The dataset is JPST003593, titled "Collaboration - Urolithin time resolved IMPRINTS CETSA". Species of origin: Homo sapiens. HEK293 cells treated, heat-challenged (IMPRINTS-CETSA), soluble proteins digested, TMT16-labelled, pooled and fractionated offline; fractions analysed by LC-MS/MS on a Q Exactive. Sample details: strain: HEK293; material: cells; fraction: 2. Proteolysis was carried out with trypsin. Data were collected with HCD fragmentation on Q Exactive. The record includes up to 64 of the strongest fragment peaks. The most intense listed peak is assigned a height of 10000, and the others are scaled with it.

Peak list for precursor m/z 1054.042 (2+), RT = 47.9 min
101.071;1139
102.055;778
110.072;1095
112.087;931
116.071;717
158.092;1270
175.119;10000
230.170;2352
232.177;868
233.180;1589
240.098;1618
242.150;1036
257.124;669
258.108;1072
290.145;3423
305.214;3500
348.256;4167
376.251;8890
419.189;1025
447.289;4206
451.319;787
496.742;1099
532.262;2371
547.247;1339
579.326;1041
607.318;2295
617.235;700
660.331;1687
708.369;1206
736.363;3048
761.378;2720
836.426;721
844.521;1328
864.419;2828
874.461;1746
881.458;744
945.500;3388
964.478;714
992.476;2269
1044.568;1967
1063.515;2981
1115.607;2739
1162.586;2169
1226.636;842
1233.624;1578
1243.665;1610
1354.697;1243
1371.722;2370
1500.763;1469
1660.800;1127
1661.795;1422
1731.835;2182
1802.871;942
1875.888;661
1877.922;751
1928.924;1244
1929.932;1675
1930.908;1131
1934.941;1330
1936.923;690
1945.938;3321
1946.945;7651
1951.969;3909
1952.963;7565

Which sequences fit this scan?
{"(tmtpro)-AAC(cam)EQQAVALTLQEDR": "99%"}

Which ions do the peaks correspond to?
101.071 -> immonium Q, 102.055 -> immonium E, 112.087 -> immonium R-NH3, 158.092 -> y1-NH3, 175.119 -> y1, 240.098 -> internal EQ-H2O, 242.150 -> internal LQ, 257.124 -> internal QQ, 258.108 -> internal EQ, 290.145 -> y2, 305.214 -> intact tag, 348.256 -> a1, 376.251 -> b1, 419.189 -> y3, 447.289 -> b2, 547.247 -> y4, 579.326 -> a3, 607.318 -> b3, 660.331 -> y5, 708.369 -> a4, 736.363 -> b4, 761.378 -> y6, 836.426 -> a5, 864.419 -> b5, 874.461 -> y7, 945.500 -> y8, 964.478 -> a6, 992.476 -> b6, 1044.568 -> y9, 1063.515 -> b7, 1115.607 -> y10, 1162.586 -> b8, 1226.636 -> y11-NH3, 1233.624 -> b9, 1243.665 -> y11, 1354.697 -> y12-NH3, 1371.722 -> y12, 1500.763 -> y13, 1660.800 -> y14, 1661.795 -> y14 M+1, 1731.835 -> y15

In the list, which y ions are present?
y1, y2, y3, y4, y5, y6, y7, y8, y9, y10, y11, y12, y13, y14 and y15.